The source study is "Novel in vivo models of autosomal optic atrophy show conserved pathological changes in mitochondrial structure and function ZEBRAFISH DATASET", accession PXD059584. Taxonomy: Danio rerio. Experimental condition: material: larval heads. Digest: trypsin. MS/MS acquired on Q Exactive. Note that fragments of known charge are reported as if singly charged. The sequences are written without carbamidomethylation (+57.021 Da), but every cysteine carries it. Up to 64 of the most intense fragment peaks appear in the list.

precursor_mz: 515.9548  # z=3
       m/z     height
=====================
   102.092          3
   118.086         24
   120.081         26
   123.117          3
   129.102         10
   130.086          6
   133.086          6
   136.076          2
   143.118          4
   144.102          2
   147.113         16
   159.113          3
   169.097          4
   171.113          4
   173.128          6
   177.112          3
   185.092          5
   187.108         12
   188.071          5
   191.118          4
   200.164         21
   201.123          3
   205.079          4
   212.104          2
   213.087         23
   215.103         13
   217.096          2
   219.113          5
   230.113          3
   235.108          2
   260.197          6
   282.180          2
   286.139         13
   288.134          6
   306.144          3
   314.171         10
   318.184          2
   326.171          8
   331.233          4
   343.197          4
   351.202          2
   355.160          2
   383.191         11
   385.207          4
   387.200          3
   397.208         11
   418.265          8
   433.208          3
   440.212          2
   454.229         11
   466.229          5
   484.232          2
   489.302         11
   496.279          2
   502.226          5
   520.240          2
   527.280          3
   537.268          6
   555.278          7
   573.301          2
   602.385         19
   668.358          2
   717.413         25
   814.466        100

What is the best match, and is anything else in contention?
VDVAFSLPDLASALK
Certainty: secure

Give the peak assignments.
814.466: y8 | 120.081: imm(F) | 717.413: y7 | 213.087: int(PD) | 602.385: y6 | 147.113: y1 | 215.103: b2 | 286.139: int(DVA) | 187.108: a2 | 489.302: y5 | 397.208: int(PDLA) | 129.102: y1-H2O | 314.171: b3 | 418.265: y4 | 326.171: int(LPD) | 555.278: int(PDLASA) | 288.134: int(AFS-H2O) | 130.086: y1-NH3 | 260.197: y2 | 185.092: int(PD-CO) | 219.113: int(AF) | 385.207: b4 | 143.118: int(VA-CO) | 191.118: int(AF-CO) | 343.197: int(LASA) | 171.113: int(VA) | 331.233: y3 | 201.123: y4-NH3++ | 230.113: int(ASA) | 306.144: int(AFS) | 433.208: int(DVAF) | 212.104: int(ASA-H2O) | 235.108: int(FS) | 217.096: int(FS-H2O)

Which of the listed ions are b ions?
b2, b3 and b4.

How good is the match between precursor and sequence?
With a calculated m/z of 515.9556, the error comes to -1.6 ppm.

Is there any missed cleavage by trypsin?
No, none.